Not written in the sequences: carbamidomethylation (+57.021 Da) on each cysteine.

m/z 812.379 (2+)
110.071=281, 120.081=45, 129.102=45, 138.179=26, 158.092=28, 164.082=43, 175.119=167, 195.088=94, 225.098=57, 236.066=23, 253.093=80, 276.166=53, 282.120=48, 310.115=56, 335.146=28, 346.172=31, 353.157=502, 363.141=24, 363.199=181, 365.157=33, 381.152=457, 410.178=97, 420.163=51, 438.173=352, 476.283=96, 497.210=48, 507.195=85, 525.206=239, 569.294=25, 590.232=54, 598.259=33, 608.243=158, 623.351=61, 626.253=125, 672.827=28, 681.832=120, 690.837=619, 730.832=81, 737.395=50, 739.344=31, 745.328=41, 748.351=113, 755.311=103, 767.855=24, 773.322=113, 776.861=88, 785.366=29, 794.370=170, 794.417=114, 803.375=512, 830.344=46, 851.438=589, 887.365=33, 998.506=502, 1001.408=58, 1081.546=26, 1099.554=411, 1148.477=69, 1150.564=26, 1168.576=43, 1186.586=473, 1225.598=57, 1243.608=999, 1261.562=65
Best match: AGDHGSTFGGNFLSTR
Probability: 99%
Elemental formula: C69H102N22O24 | Share of listed intensity explained: 93% | Backbone bonds with an ion: 15 of 15 | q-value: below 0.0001 | Protein match: Acetylornithine aminotransferase (argD, A0AA86AKJ2) | Neutral mass: 1622.743 Da
Annotation:
110.07 H immonium
120.08 F immonium
158.09 y1-NH3
175.12 y1
195.09 int HG
225.10 int DH-CO
253.09 int DH
276.17 y2
282.12 int HGS
310.12 int GDH
346.17 y3-NH3
353.16 a4
363.14 b4-H2O
363.20 y3
381.15 b4
410.18 a5
420.16 b5-H2O
438.17 b5
476.28 y4
497.21 a6
507.20 b6-H2O
525.21 b6
598.26 a7
608.24 b7-H2O
623.35 y5
626.25 b7
681.83 y13-H2O++
690.84 y13++
737.40 y6
739.34 y14-H2O++
745.33 a8
748.35 y14++
755.31 b8-H2O
767.86 y15-H2O++
773.32 b8
776.86 y15++
794.42 y7
803.38 precursor-H2O++
830.34 b9
851.44 y8
887.37 b10
998.51 y9
1001.41 b11
1081.55 y10-H2O
1099.55 y10
1148.48 b12
1168.58 y11-H2O
1186.59 y11
1225.60 y12-H2O
1243.61 y12
1261.56 b13

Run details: Species in the dataset: Sulfurospirillum multivorans and Sulfurospirillum cavolei NBRC 109482. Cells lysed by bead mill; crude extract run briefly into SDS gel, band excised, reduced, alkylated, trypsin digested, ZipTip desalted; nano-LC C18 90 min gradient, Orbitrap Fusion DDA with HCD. Digest: trypsin. Mass spectrometer: Orbitrap Fusion. Fragmentation method: HCD.